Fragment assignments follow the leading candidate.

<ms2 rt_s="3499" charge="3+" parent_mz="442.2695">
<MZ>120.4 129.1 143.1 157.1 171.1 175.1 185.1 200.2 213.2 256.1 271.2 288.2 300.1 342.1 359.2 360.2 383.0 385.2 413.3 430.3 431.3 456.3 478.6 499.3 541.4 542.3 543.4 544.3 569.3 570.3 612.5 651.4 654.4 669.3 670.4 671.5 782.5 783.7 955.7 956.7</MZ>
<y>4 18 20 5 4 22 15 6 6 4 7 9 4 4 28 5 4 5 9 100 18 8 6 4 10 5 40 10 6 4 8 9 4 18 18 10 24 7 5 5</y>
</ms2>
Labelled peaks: y4+ 430.3; y5+ 543.4; y3+ 359.2; b8+ 782.5; y1+ 175.1; a2+ 143.1; y4+ M+1 431.3; b7+ 669.3; y5+ M+1 544.3; y4-NH3+ 413.3; b7-H2O+ 651.4; y2+ 288.2; y2-NH3+ 271.2; b8+ M+1 783.7; y9++ 478.6; y9+ 955.7; y3+ M+1 360.2; y1-H2O+ 157.1; b2+ 171.1
Peptide call: GIAKPDSLIAALR
Match probability: 50%
Runners-up: GLAKPDSLIAALR [50%]
These differ only by I and L, which have the same mass.
Precursor neutral mass: 1323.787 Da

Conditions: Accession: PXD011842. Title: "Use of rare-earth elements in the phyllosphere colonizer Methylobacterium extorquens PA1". The sample under study is from Methylorubrum extorquens PA1. Sample conditions: strain: PA1; material: bacterial cells. The peptides come from proteins digested with trypsin. Instrument: Orbitrap Fusion; fragmentation: HCD. The fragment scans are low resolution (about ±0.5 m/z).